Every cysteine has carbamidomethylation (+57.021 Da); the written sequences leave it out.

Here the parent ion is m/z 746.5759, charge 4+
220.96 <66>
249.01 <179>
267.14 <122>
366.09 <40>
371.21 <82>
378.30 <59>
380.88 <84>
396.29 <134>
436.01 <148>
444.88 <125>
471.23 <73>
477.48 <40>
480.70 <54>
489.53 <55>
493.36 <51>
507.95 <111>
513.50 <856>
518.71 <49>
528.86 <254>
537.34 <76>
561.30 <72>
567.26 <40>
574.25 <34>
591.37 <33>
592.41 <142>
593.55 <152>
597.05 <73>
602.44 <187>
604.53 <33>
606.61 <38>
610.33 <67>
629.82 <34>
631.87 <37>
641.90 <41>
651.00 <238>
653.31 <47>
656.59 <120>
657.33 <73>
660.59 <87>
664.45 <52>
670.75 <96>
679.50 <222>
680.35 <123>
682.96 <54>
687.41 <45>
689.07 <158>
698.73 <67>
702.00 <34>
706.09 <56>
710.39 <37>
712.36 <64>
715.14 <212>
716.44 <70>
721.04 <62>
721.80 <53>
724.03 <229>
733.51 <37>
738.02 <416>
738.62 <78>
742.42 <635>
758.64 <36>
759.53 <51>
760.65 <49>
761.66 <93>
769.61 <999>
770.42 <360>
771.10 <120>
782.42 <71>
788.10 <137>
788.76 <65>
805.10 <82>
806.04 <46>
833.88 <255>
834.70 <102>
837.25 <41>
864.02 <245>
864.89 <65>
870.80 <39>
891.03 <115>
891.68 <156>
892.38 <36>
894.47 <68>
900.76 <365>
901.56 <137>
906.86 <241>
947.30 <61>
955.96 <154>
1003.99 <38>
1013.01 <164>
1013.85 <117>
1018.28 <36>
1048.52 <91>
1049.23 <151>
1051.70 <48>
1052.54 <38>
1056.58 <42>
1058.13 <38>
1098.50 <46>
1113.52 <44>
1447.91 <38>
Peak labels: y10^2+ 592.41 | y13^2+ 769.61 | y13^3+ 513.50 | y14^2+ 805.10 | y15^2+ 833.88 | y16^2+ 891.03 | y18^2+ 1013.01 | y19^2+ 1048.52 | y21^3+ 788.10 | b2 267.14 | b3 396.29 | b4 493.36 | b7^2+ 444.88 | b10^2+ 602.44 | b13^2+ 724.03 | b16^2+ 900.76 | y5-18 567.26 | b2-18 249.01
Top candidate: EHEPEHEADEDGAPQEQRQDAQGQPR
Match confidence: high
Alternative assignments: nothing close
Theoretical neutral mass: 2982.2724 Da | Share of listed intensity explained: 35% | Cleavages seen: 11 of 25 | Protein match: GTPase Era (era, A0A1P8QUH7) | Neutral mass: 2982.274 Da | Cleavage: one end was not made by the enzyme

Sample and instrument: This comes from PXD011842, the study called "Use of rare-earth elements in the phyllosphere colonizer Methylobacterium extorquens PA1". organism=Methylorubrum extorquens PA1. The sample: strain: PA1; material: bacterial cells. The digesting enzyme was trypsin. MS/MS on Orbitrap Fusion, fragmentation by HCD. MS2 resolution: low (0.5 m/z tolerance).